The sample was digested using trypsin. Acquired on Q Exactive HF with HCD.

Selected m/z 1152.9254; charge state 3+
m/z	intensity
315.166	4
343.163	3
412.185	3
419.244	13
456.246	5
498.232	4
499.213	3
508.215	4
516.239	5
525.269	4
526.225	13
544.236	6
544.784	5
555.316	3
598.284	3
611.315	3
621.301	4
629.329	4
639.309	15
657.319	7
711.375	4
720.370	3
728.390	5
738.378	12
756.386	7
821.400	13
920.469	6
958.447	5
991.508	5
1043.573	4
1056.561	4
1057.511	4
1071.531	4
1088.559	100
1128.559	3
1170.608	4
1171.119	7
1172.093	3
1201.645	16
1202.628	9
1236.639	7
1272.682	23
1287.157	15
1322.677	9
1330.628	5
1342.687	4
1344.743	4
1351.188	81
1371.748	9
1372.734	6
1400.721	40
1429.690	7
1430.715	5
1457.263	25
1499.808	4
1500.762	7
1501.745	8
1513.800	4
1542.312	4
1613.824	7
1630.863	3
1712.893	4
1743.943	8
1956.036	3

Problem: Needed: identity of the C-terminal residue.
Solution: Arginine [R].

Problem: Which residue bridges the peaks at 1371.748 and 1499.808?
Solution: The gap is 128.060, which matches glutamine (Q), residue mass 128.059.

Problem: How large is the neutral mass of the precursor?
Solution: Result 3455.754 Da; calc: (m/z − 1.00728) × 3.

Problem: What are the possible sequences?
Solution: GGSN(deam)GGLLVGATMTQRPDLMQVALPAVGVMDMLR (prob. 90%)

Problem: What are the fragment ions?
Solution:
m/z 343.16: N(deam)GGL internal
m/z 419.24: y3
m/z 516.24: a7
m/z 526.23: b7-H2O
m/z 544.24: b7
m/z 544.78: y10^2+
m/z 629.33: a8
m/z 639.31: b8-H2O
m/z 657.32: b8
m/z 728.39: a9
m/z 738.38: b9-H2O
m/z 756.39: b9
m/z 821.40: y7
m/z 920.47: y8
m/z 991.51: y9
m/z 1056.56: y19^2+
m/z 1071.53: y10-NH3
m/z 1088.56: y10
m/z 1128.56: b23^2+
m/z 1171.12: y21^2+
m/z 1201.65: y11
m/z 1236.64: y22^2+
m/z 1272.68: y12
m/z 1287.16: y23^2+
m/z 1322.68: y24^2+
m/z 1351.19: y25^2+
m/z 1371.75: y13
m/z 1400.72: y26^2+
m/z 1457.26: y27^2+
m/z 1499.81: y14
m/z 1501.75: b16
m/z 1513.80: y28^2+
m/z 1542.31: y29^2+
m/z 1613.82: y15-NH3
m/z 1630.86: y15
m/z 1743.94: y16